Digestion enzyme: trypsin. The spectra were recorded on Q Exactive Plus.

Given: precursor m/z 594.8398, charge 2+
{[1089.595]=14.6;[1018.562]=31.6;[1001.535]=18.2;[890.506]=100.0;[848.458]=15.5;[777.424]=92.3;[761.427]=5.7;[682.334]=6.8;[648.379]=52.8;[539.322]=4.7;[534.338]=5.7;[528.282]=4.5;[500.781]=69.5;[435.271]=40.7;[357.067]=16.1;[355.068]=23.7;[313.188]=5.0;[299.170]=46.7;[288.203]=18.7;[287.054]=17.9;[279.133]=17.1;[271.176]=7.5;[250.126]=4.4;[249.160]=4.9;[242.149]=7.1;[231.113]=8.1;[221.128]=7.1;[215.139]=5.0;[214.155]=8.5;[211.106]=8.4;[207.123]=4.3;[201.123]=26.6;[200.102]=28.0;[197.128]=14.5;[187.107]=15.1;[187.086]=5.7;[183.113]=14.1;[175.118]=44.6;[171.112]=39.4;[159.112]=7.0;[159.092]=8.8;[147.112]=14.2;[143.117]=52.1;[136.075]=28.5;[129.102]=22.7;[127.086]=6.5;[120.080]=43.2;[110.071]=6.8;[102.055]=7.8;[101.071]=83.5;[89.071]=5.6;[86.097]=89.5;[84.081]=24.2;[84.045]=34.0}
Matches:
- VAQLENVFIR, very strong, 99%
Modified residues: none
Monoisotopic mass: 1187.6663 Da
Precursor mass error: -1.0 ppm
Intensity explained: 73%
Backbone bonds with an ion: 9 of 9
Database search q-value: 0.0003
Order not shown by the fragments: none
Identified fragments: 175.12 y1+, 288.20 y2+, 435.27 y3+, 534.34 y4+, 648.38 y5+, 777.42 y6+, 890.51 y7+, 1018.56 y8+, 1089.60 y9+, 171.11 b2+, 299.17 b3+, 1001.54 y8-NH3+, 500.78 y8-H2O++, 143.12 a2+, 271.18 a3+, 200.10 internal-AQ, 214.16 internal-QL-CO, 242.15 internal-QL, 313.19 internal-AQL, 84.05 immonium E-H2O, 86.10 immonium L/I, 101.07 immonium Q, 102.06 immonium E, 120.08 immonium F